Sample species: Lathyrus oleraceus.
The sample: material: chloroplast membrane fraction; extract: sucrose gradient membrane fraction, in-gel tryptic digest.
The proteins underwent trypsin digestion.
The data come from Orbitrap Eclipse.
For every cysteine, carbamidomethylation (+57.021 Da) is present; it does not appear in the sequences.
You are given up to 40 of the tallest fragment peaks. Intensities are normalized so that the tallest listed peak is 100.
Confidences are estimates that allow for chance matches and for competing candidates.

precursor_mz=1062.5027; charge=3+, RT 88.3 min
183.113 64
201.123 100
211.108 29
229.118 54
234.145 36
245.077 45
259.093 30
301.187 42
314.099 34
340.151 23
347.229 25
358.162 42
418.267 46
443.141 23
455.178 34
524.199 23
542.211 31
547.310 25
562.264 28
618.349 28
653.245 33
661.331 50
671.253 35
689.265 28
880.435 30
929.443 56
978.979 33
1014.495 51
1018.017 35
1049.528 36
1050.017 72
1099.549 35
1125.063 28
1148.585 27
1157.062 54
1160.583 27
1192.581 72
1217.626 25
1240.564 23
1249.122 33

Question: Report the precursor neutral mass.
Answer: The value is 3184.486 Da, the product of (m/z − 1.00728) and 3.

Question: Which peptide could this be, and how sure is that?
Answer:
1. EVEDSELADVAAVSAGNNHEVGNM[Oxidation]IAEALSK [99%]

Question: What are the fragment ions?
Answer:
234.145,y2
347.229,y3
418.267,y4
547.310,y5
618.349,y6
1049.528,y10
929.443,y18++
978.979,y19++
1014.495,y20++
1050.017,y21++
1099.549,y22++
1157.062,y23++
1192.581,y24++
1249.122,y25++
229.118,b2
358.162,b3
689.265,b6
1018.017,y21-CH4SO++
1125.063,y23-CH4SO++
1160.583,y24-CH4SO++
211.108,b2-H2O
340.151,b3-H2O
455.178,b4-H2O
542.211,b5-H2O
671.253,b6-H2O
201.123,a2
245.077,ED internal

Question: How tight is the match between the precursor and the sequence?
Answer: Computed m/z 1062.5016, giving +1.0 ppm error.

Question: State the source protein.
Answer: RuBisCO large subunit-binding protein subunit beta, chloroplastic (P08927, Pisum sativum), residues 186 to 216 (other genes whose proteins hold it: 1).